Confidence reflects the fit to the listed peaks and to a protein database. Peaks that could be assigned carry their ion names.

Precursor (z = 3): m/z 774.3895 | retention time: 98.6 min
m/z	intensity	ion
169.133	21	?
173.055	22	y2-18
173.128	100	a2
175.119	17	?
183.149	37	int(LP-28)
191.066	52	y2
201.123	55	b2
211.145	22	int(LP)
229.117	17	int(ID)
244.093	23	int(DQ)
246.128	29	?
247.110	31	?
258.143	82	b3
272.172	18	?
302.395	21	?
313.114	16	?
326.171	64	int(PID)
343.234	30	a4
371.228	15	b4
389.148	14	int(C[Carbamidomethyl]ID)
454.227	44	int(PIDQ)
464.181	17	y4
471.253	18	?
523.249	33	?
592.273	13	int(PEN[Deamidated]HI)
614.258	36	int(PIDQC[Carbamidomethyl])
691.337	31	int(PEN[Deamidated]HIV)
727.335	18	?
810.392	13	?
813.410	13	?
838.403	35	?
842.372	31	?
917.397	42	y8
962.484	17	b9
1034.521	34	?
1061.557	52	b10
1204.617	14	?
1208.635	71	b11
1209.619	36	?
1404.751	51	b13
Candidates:
- SLGLPEN[Deamidated]HIVFPVPIDQC[Carbamidomethyl]IDG | 85%
Modifications: deamidation on N7 and carbamidomethylation on C18
Chemical formula: C104H161N25O33S
Explained intensity: 69%
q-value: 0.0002
Taxon: Homo sapiens

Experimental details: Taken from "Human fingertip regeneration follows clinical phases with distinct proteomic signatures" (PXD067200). The sample is from Homo sapiens. Experimental condition: material: wound fluid; clinical group: fingertip amputation wound; treatment: silicone finger cap. Proteolysis was carried out with trypsin. These spectra were measured on Q Exactive HF.